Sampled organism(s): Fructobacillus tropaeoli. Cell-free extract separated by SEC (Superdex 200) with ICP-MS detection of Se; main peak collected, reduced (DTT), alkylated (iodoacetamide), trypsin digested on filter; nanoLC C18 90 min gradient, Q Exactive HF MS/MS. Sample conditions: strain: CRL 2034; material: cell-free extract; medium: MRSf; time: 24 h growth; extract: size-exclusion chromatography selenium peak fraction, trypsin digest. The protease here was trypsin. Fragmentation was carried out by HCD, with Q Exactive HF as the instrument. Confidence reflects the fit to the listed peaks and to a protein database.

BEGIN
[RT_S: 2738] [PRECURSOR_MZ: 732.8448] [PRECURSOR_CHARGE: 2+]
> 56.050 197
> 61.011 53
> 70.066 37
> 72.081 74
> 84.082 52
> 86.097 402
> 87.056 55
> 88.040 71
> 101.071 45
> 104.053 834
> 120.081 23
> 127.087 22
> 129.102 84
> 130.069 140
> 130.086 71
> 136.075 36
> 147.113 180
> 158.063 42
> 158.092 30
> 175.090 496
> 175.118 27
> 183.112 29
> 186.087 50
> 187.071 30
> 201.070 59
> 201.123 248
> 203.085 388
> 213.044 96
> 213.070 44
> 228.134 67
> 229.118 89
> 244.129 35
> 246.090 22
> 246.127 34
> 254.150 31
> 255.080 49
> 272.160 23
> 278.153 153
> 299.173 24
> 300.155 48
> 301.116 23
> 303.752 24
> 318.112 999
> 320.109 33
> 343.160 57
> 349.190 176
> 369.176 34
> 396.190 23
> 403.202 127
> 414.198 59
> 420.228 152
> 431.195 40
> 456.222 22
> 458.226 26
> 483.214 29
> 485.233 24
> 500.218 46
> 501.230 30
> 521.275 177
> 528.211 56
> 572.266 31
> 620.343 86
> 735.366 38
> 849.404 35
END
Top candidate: MADLNANDVTAAMK [confident]
Modified residues: none
Chemical formula: C59H101N17O22S2
Intensity explained: 81%
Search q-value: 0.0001
Source protein: Large ribosomal subunit protein uL11 (rplK, A0A3F3H0T5)
Neutral mass: 1463.675 Da
Stretches of unproven order: M1-A2, N5-N7
Ions assigned: immonium V at 72.081 | immonium K-NH3 at 84.082 | immonium L/I at 86.097 | immonium N at 87.056 | immonium D at 88.040 | immonium M at 104.053 | y1-H2O at 129.102 | y1-NH3 at 130.086 | y1 at 147.113 | int. NA-CO at 158.092 | a2 at 175.090 | int. VT-H2O at 183.112 | int. NA at 186.087 | int. AD at 187.071 | int. VT at 201.123 | b2 at 203.085 | int. LN at 228.134 | int. DL at 229.118 | int. TAA at 244.129 | int. VTA-H2O at 254.150 | int. VTA at 272.160 | y2 at 278.153 | int. LNA at 299.173 | int. ADL at 300.155 | int. AND at 301.116 | b3 at 318.112 | int. DLN at 343.160 | y3 at 349.190 | y4-NH3 at 403.202 | int. ADLN at 414.198 | y4 at 420.228 | b4 at 431.195 | y5 at 521.275 | b5-NH3 at 528.211 | y6 at 620.343 | y7 at 735.366